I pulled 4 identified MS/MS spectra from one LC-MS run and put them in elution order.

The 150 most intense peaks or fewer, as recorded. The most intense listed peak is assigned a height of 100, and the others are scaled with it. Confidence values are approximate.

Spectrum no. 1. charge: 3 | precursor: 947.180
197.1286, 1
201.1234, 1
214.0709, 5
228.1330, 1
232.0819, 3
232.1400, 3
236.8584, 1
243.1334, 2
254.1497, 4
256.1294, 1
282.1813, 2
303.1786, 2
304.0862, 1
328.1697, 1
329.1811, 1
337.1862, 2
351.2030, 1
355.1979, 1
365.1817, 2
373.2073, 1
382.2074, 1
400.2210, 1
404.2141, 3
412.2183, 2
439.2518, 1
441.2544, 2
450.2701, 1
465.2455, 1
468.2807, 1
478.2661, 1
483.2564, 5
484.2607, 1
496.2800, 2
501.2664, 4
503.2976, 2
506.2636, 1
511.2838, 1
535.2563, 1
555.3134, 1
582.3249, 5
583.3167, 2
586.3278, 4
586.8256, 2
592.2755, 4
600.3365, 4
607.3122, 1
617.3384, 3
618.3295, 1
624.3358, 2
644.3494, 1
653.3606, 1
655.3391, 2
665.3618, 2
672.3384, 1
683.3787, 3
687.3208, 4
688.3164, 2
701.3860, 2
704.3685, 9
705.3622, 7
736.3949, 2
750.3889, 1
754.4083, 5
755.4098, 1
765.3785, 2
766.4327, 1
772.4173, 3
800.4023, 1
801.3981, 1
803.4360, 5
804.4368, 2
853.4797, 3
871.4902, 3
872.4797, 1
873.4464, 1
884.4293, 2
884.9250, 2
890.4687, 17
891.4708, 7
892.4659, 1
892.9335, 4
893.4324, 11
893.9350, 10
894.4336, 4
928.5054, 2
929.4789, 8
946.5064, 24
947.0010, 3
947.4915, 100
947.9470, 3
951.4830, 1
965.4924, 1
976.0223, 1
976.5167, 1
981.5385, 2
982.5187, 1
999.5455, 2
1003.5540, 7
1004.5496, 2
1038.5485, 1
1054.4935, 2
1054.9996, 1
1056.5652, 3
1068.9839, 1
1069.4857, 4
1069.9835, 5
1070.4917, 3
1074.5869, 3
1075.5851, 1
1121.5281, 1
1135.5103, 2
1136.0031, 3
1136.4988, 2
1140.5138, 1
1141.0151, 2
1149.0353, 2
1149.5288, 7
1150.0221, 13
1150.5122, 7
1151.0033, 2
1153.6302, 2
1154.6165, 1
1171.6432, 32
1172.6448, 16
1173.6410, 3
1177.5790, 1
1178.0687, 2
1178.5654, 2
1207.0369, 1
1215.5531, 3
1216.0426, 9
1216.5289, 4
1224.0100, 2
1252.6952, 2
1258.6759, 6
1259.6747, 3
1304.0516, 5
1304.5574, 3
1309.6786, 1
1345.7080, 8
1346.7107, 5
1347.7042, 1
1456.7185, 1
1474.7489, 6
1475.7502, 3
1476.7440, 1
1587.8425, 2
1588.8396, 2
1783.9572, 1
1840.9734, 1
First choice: ATVTGAVTAVQGPVLESSPAISVSNSLAGR 0.99
Order taken from the database: A1-T4, G5-A6, S26-L27, G29-R30
Peaks accounted for: 232.1400 -> y2; 303.1786 -> y3; 503.2976 -> y5; 617.3384 -> y6; 704.3685 -> y7; 803.4360 -> y8; 890.4687 -> y9; 1003.5540 -> y10; 1074.5869 -> y11; 1171.6432 -> y12; 586.3278 -> y12^2; 1258.6759 -> y13; 1345.7080 -> y14; 1474.7489 -> y15; 1587.8425 -> y16; 1783.9572 -> y18; 1840.9734 -> y19; 373.2073 -> b4; 501.2664 -> b6; 600.3365 -> b7; 701.3860 -> b8; 772.4173 -> b9; 871.4902 -> b10; 999.5455 -> b11; 1056.5652 -> b12; 1153.6302 -> b13; 1252.6952 -> b14; 873.4464 -> y9-NH3; 1154.6165 -> y12-NH3; 976.0223 -> y20-H2O^2; 254.1497 -> b3-H2O; 355.1979 -> b4-H2O; 412.2183 -> b5-H2O; 483.2564 -> b6-H2O; 582.3249 -> b7-H2O; 683.3787 -> b8-H2O; 754.4083 -> b9-H2O; 853.4797 -> b10-H2O; 981.5385 -> b11-H2O; 982.5187 -> b11-NH3; 1038.5485 -> b12-H2O; 197.1286 -> int PV; 201.1234 -> int TV; 228.1330 -> int VQ; 243.1334 -> int LE; 256.1294 -> int SPA; 282.1813 -> int PAI; 329.1811 -> int VTGA; 382.2074 -> int VQGP; 400.2210 -> int TAVQ; 439.2518 -> int PVLE; 468.2807 -> int PAISV; 555.3134 -> int PAISVS; 484.2607 -> b6-H2O 13C; 586.8256 -> y12^2 13C; 755.4098 -> b9-H2O 13C; 804.4368 -> y8 13C; 891.4708 -> y9 13C; 976.5167 -> y20-H2O^2 13C; 1004.5496 -> y10 13C; 1075.5851 -> y11 13C; 1172.6448 -> y12 13C; 1173.6410 -> y12 13C2; 1259.6747 -> y13 13C; 1346.7107 -> y14 13C; 1347.7042 -> y14 13C2; 1475.7502 -> y15 13C; 1476.7440 -> y15 13C2; 1588.8396 -> y16 13C

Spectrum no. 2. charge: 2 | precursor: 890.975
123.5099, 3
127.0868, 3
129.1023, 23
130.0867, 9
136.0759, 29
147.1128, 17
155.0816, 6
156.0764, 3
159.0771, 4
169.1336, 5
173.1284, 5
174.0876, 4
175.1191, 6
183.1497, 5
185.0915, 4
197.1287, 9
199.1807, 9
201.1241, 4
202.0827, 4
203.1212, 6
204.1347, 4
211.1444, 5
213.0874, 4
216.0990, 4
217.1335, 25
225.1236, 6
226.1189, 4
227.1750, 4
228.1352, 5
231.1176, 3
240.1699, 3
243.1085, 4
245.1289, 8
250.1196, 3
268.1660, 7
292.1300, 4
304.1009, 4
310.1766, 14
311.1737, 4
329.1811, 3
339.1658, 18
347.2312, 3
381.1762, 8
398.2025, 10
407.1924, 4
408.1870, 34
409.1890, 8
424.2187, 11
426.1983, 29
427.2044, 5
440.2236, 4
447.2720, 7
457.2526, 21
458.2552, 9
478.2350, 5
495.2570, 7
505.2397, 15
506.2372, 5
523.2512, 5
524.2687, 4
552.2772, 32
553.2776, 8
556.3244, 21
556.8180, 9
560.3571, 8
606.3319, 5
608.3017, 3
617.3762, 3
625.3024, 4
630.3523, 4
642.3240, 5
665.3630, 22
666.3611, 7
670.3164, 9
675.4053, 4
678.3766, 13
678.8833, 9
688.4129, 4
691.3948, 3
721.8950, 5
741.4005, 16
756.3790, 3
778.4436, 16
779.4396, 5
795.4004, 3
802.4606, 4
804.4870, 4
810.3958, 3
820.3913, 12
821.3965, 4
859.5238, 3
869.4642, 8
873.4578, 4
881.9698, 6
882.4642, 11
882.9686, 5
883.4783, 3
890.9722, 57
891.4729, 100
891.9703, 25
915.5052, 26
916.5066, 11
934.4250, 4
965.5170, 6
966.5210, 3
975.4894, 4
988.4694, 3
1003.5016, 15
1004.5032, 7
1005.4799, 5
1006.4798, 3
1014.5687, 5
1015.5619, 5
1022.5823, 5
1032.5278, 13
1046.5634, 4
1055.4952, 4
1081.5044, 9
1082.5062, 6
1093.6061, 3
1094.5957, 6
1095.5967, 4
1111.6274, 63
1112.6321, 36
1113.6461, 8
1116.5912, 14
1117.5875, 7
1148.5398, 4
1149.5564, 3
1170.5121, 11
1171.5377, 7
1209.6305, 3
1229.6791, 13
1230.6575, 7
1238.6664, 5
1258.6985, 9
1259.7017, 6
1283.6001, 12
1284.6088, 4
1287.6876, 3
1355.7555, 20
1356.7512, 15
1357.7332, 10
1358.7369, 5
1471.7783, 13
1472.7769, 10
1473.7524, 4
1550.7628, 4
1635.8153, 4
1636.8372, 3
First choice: [Gln->pyro-Glu]-QLNSPFPVHLIGANYK 0.99
Order taken from the database: Q1-L2
Peaks accounted for: 147.1128 -> y1; 310.1766 -> y2; 424.2187 -> y3; 495.2570 -> y4; 552.2772 -> y5; 665.3630 -> y6; 778.4436 -> y7; 915.5052 -> y8; 1014.5687 -> y9; 1111.6274 -> y10; 556.3244 -> y10^2; 1258.6985 -> y11; 1355.7555 -> y12; 678.3766 -> y12^2; 721.8950 -> y13^2; 225.1236 -> b2; 339.1658 -> b3; 426.1983 -> b4; 523.2512 -> b5; 670.3164 -> b6; 1003.5016 -> b9; 1116.5912 -> b10; 1229.6791 -> b11; 1357.7332 -> b13; 1471.7783 -> b14; 129.1023 -> y1-H2O; 130.0867 -> y1-NH3; 407.1924 -> y3-NH3; 478.2350 -> y4-NH3; 1094.5957 -> y10-NH3; 408.1870 -> b4-H2O; 505.2397 -> b5-H2O; 606.3319 -> b11-H2O^2; 197.1287 -> a2; 311.1737 -> a3; 398.2025 -> a4; 642.3240 -> a6; 881.9698 -> precursor-H2O^2; 882.4642 -> precursor-NH3^2; 890.9722 -> precursor^2; 174.0876 -> int NS-CO; 185.0915 -> int SP; 199.1807 -> int LI-CO; 202.0827 -> int NS; 217.1335 -> int PF-CO; 227.1750 -> int LI; 228.1352 -> int LN; 243.1085 -> int GAN; 245.1289 -> int PF; 447.2720 -> int PVHL; 560.3571 -> int PVHLI; 617.3762 -> int PVHLIG; 691.3948 -> int PFPVHL; 136.0759 -> imm(Y); 409.1890 -> b4-H2O 13C; 427.2044 -> b4 13C; 553.2776 -> y5 13C; 666.3611 -> y6 13C; 678.8833 -> y12^2 13C; 882.9686 -> precursor-NH3^2 13C; 883.4783 -> precursor-NH3^2 13C2; 891.4729 -> precursor^2 13C; 891.9703 -> precursor^2 13C2; 916.5066 -> y8 13C; 1004.5032 -> b9 13C; 1095.5967 -> y10-NH3 13C; 1112.6321 -> y10 13C; 1117.5875 -> b10 13C; 1259.7017 -> y11 13C; 1356.7512 -> y12 13C; 1358.7369 -> b13 13C; 1472.7769 -> b14 13C

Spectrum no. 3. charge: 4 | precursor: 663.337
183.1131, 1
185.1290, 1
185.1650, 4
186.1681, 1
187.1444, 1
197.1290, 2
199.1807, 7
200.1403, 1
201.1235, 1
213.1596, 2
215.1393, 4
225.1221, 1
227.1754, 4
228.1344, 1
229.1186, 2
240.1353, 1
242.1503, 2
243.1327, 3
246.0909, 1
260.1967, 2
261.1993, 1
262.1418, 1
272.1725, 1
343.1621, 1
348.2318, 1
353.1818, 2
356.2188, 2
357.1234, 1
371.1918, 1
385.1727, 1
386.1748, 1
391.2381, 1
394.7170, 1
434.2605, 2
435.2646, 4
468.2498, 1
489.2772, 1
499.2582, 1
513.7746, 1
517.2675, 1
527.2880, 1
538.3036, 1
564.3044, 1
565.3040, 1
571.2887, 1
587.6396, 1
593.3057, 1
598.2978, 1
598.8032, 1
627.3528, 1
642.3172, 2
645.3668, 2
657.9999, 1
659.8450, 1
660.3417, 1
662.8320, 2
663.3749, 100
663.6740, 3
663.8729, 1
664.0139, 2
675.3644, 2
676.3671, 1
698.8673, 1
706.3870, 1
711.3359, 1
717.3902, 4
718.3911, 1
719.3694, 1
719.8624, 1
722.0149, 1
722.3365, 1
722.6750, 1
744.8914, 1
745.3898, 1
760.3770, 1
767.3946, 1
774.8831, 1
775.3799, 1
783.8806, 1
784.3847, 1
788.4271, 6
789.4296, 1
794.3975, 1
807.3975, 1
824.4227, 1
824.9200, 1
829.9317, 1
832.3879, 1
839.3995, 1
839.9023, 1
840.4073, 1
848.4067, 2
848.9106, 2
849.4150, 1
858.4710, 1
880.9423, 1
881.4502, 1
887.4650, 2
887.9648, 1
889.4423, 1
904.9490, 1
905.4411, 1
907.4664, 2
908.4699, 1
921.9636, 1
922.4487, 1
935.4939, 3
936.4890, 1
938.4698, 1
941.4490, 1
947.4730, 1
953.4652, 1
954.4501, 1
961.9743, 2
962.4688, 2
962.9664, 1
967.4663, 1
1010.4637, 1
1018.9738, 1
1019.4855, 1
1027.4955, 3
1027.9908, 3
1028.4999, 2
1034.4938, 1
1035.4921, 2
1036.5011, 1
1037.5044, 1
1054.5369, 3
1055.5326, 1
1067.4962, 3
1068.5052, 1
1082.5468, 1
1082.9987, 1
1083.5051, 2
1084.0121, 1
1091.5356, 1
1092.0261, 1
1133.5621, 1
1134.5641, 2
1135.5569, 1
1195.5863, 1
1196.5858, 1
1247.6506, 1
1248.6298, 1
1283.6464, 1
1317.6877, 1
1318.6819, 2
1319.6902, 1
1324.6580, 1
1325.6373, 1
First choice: ILELQMNLEEIEKGGYDHFMLK 0.99
Order taken from the database: Y16-D17, L21-K22
Peaks accounted for: 260.1967 -> y2; 391.2381 -> y3; 538.3036 -> y4; 675.3644 -> y5; 953.4652 -> y7; 1010.4637 -> y8; 1067.4962 -> y9; 1195.5863 -> y10; 598.2978 -> y10^2; 1324.6580 -> y11; 719.3694 -> y12^2; 783.8806 -> y13^2; 848.4067 -> y14^2; 904.9490 -> y15^2; 961.9743 -> y16^2; 1027.4955 -> y17^2; 1091.5356 -> y18^2; 227.1754 -> b2; 356.2188 -> b3; 774.8831 -> y13-H2O^2; 775.3799 -> y13-NH3^2; 839.3995 -> y14-H2O^2; 839.9023 -> y14-NH3^2; 1018.9738 -> y17-NH3^2; 1082.9987 -> y18-NH3^2; 824.4227 -> b7-H2O; 921.9636 -> b16-H2O^2; 922.4487 -> b16-NH3^2; 199.1807 -> a2; 353.1818 -> int ELQ-H2O; 371.1918 -> int ELQ; 261.1993 -> y2 13C; 598.8032 -> y10^2 13C; 676.3671 -> y5 13C; 784.3847 -> y13^2 13C; 840.4073 -> y14-NH3^2 13C; 848.9106 -> y14^2 13C; 849.4150 -> y14^2 13C2; 962.4688 -> y16^2 13C; 962.9664 -> y16^2 13C2; 1027.9908 -> y17^2 13C; 1028.4999 -> y17^2 13C2; 1068.5052 -> y9 13C; 1083.5051 -> y18-NH3^2 13C; 1084.0121 -> y18-NH3^2 13C2; 1196.5858 -> y10 13C

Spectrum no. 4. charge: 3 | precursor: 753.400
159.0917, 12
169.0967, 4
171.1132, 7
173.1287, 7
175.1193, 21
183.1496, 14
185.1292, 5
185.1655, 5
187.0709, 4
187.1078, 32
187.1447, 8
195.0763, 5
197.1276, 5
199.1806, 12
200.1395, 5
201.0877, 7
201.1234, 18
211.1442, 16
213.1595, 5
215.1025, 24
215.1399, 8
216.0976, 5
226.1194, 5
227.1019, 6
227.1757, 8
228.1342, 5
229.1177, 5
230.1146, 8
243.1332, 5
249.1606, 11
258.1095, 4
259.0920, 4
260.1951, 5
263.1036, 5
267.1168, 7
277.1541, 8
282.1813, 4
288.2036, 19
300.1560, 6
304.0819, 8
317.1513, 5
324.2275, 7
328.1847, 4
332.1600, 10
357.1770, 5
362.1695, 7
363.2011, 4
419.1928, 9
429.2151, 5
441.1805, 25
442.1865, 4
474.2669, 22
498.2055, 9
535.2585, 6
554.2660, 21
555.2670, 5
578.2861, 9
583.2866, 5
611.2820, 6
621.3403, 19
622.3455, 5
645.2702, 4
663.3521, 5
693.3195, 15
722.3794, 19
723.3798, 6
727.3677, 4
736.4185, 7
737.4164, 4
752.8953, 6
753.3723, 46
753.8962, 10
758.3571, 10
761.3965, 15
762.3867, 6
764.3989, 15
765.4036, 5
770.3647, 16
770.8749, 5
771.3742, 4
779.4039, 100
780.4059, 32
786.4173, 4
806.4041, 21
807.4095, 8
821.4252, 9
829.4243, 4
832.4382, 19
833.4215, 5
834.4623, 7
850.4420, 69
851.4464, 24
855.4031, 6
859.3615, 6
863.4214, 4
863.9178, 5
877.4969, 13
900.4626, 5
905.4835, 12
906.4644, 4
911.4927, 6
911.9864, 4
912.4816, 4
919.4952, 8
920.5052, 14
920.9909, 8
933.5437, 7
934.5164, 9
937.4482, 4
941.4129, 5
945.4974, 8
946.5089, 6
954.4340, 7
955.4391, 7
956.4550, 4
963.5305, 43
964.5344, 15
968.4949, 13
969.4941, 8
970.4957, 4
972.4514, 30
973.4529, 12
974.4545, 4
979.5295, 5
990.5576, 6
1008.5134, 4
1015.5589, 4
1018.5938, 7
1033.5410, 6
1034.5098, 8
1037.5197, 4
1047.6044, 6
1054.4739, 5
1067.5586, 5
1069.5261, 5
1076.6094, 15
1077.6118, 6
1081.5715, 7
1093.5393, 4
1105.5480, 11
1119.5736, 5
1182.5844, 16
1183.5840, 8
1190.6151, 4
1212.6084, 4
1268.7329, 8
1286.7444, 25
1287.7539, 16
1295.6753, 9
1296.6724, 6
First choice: DVFGPPMDIPIILAGTFGELR 0.99
Order taken from the database: D1-V2, P5-D8, P10-I11, G18-E19
Peaks accounted for: 175.1193 -> y1; 288.2036 -> y2; 474.2669 -> y4; 621.3403 -> y5; 722.3794 -> y6; 779.4039 -> y7; 850.4420 -> y8; 963.5305 -> y9; 1076.6094 -> y10; 1286.7444 -> y12; 920.5052 -> y17^2; 215.1025 -> b2; 362.1695 -> b3; 419.1928 -> b4; 859.3615 -> b8; 972.4514 -> b9; 1182.5844 -> b11; 1295.6753 -> b12; 761.3965 -> y7-H2O; 762.3867 -> y7-NH3; 832.4382 -> y8-H2O; 833.4215 -> y8-NH3; 1268.7329 -> y12-H2O; 911.4927 -> y17-H2O^2; 954.4340 -> b9-H2O; 187.1078 -> a2; 183.1496 -> int IP-CO; 185.1292 -> int LA; 187.0709 -> int GE; 199.1806 -> int II-CO; 201.1234 -> int DI-CO; 211.1442 -> int IP; 215.1399 -> int EL-CO; 227.1757 -> int II; 229.1177 -> int DI; 230.1146 -> int AGT; 243.1332 -> int EL; 300.1560 -> int GEL; 324.2275 -> int IPI; 441.1805 -> int PPMD; 554.2660 -> int PPMDI; 442.1865 -> int PPMD 13C; 555.2670 -> int PPMDI 13C; 622.3455 -> y5 13C; 723.3798 -> y6 13C; 780.4059 -> y7 13C; 851.4464 -> y8 13C; 911.9864 -> y17-H2O^2 13C; 912.4816 -> y17-H2O^2 13C2; 955.4391 -> b9-H2O 13C; 964.5344 -> y9 13C; 973.4529 -> b9 13C; 974.4545 -> b9 13C2; 1077.6118 -> y10 13C; 1183.5840 -> b11 13C; 1287.7539 -> y12 13C; 1296.6724 -> b12 13C

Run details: Species: Maribacter sp. MAR_2009_72. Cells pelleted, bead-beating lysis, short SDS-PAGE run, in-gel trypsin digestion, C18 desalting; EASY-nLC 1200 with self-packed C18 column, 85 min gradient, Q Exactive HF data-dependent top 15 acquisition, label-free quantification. Conditions of this sample: strain: MAR_2009_72 (DSM 29384); material: cells; medium: HaHa_100V with 0.3 g/L casamino acids; treatment: galactose; dose: 2 g/L; time: harvest at OD600 0.25. Digested with trypsin. Fragmentation by HCD; spectra measured on Q Exactive HF.